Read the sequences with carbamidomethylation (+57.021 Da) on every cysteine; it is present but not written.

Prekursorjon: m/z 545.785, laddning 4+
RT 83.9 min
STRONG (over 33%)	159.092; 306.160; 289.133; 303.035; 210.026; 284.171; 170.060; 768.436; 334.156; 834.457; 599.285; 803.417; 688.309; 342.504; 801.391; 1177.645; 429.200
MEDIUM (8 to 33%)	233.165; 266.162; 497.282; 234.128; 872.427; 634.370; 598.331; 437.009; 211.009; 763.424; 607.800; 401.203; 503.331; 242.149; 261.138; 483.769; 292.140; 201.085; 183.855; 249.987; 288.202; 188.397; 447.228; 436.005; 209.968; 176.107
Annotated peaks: 284.171 y2 +HK, 497.282 y4 +NV, 598.331 y5 +T, 768.436 y7 +GL, 483.769 y9^2 +PT, 1177.645 y11 +PN, 803.417 y15^2, 334.156 b2 +WF, 607.800 b10^2, 266.162 y2-H2O, 599.285 b10-NH3^2, 306.160 a2, 292.140 int PGH, 429.200 int PGHH, 159.092 imm(W)
Interpretation: WFIQPGHHPNPTGLTNVHK
ID confidence: 0.90
Share of listed intensity explained: 43%
Bond coverage: 8 of 18
Measured neutral mass: 2179.111 Da
Order not shown by the fragments: W1-F2, I3-Q4, P5-H8, P9-N10, P11-T12, G13-L14, N16-V17, H18-K19

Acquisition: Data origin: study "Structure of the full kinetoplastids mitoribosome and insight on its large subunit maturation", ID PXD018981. Species in the dataset: Leishmania tarentolae and Trypanosoma cruzi cruzi. Proteins were proteolysed with trypsin. Run on Q Exactive.